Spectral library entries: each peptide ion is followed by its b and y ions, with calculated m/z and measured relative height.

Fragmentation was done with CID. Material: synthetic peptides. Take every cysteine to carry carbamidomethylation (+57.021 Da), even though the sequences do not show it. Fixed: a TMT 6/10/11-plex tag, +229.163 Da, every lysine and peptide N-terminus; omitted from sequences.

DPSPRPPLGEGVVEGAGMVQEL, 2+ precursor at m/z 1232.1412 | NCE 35
	345.197=29 <b1>
	389.203=2 <y3>
	442.250=2 <b2>
	488.271=1 <y4>
	529.282=13 <b3>
	626.335=2 <b4>
	666.859=3 <b11++>
	676.333=3 <y6>
	716.393=8 <b12++>
	747.371=3 <y7>
	765.927=11 <b13++>
	782.436=13 <b5>
	804.392=9 <y8>
	830.449=35 <b14++>
	858.960=16 <b15++>
	879.489=3 <b6>
	894.478=35 <b16++>
	919.477=2 <y18++>
	922.989=69 <b17++>
	933.435=7 <y9>
	968.004=11 <y19++>
	976.541=1 <b7>
	988.509=88 <b18++>
	1011.520=4 <y20++>
	1032.503=4 <y10>
	1038.043=44 <b19++>
	1060.046=38 <y21++>
	1089.625=9 <b8>
	1102.073=77 <b20++>
	1131.571=5 <y11>
	1146.647=6 <b9>
	1166.594=100 <b21++>
	1188.593=11 <y12>
	1275.689=25 <b10>
	1317.635=4 <y13>
	1332.711=4 <b11>
	1374.657=4 <y14>
	1431.779=13 <b12>
	1487.741=1 <y15>
	1530.848=19 <b13>
	1584.794=3 <y16>
	1659.890=33 <b14>
	1681.847=17 <y17>
	1716.912=6 <b15>
	1787.949=12 <b16>
	1844.970=3 <b17>
	1935.000=14 <y19>
	1976.011=4 <b18>

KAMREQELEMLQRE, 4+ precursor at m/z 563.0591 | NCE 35
	294.218=2 <b1++>
	304.162=1 <y2>
	315.874=3 <b4+++>
	329.736=1 <b2++>
	358.888=3 <b5+++>
	395.257=4 <b3++>
	401.574=5 <b6+++>
	432.220=8 <y3>
	444.588=19 <b7+++>
	473.307=6 <b4++>
	482.283=14 <b8+++>
	487.577=13 <y11+++>
	525.297=47 <b9+++>
	531.257=100 <y12+++>
	537.828=6 <b5++>
	545.304=12 <y4>
	554.936=3 <y13+++>
	568.977=9 <b10+++>
	587.428=2 <b1>
	588.290=1 <y9++>
	601.858=6 <b6++>
	606.672=8 <b11+++>
	649.358=12 <b12+++>
	652.811=4 <y10++>
	658.465=22 <b2>
	666.379=8 <b7++>
	676.345=18 <y5>
	701.392=3 <b13+++>
	722.921=6 <b8++>
	787.442=13 <b9++>
	789.506=2 <b3>
	796.382=2 <y12++>
	805.387=10 <y6>
	831.901=3 <y13++>
	852.963=9 <b10++>
	909.505=5 <b11++>
	918.471=5 <y7>
	1047.514=1 <y8>

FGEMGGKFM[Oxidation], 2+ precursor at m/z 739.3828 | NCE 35
	313.122=1 <y2>
	377.239=16 <b1>
	434.260=7 <b2>
	551.267=2 <y8++>
	563.303=41 <b3>
	583.326=52 <b7++>
	656.860=100 <b8++>
	670.380=6 <y3>
	694.343=24 <b4>
	727.401=4 <y4>
	751.365=6 <b5>
	784.422=14 <y5>
	808.386=4 <b6>
	915.463=22 <y6>
	1044.506=3 <y7>
	1101.527=14 <y8>
	1165.644=2 <b7>